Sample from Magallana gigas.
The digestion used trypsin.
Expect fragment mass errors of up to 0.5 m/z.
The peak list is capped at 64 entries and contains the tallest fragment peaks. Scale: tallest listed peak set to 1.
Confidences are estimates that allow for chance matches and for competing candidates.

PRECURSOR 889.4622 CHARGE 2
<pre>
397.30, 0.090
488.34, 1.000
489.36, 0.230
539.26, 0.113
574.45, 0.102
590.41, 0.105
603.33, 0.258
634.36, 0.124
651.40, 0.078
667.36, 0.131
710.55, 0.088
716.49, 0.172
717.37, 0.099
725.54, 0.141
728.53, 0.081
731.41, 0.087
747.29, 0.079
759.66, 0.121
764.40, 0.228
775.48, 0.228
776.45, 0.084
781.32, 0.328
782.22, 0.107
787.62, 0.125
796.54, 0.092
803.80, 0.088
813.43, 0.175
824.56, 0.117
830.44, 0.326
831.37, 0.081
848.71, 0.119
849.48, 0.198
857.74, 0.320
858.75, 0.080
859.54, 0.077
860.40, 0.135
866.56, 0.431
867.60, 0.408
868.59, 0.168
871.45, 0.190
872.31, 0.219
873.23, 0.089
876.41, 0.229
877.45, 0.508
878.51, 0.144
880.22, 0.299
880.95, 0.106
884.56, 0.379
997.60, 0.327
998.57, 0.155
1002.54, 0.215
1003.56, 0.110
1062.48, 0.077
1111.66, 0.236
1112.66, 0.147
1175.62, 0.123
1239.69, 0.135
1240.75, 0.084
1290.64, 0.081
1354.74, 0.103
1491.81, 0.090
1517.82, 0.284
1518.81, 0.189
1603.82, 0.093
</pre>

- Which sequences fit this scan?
  IM[Oxidation]YDQNIPALDSILR
Confidence: very high, 99%

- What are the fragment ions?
  y4 488.34, y4 isotope 489.36, b4 539.26, y5 603.33, b5 667.36, y6 716.49, y6 isotope 717.37, y13^2+ 759.66, b6-NH3 764.40, b6 781.32, b6 isotope 782.22, y7 787.62, b7-H2O 876.41, b7-NH3 877.45, b7-NH3 isotope 878.51, y8 884.56, y9 997.60, y9 isotope 998.57, b9 1062.48, y10 1111.66, y10 isotope 1112.66, b10 1175.62, y11 1239.69, y11 isotope 1240.75, b11 1290.64, y12 1354.74, y13 1517.82, y13 isotope 1518.81, b14 1603.82

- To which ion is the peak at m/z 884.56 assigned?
  The signal at m/z 884.56 corresponds to y8, namely the last 8 residues (PALDSILR), charge 1+.

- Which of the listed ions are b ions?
  b4, b5, b6, b9, b10, b11 and b14.

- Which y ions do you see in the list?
  y4, y5, y6, y7, y8, y9, y10, y11, y12 and y13.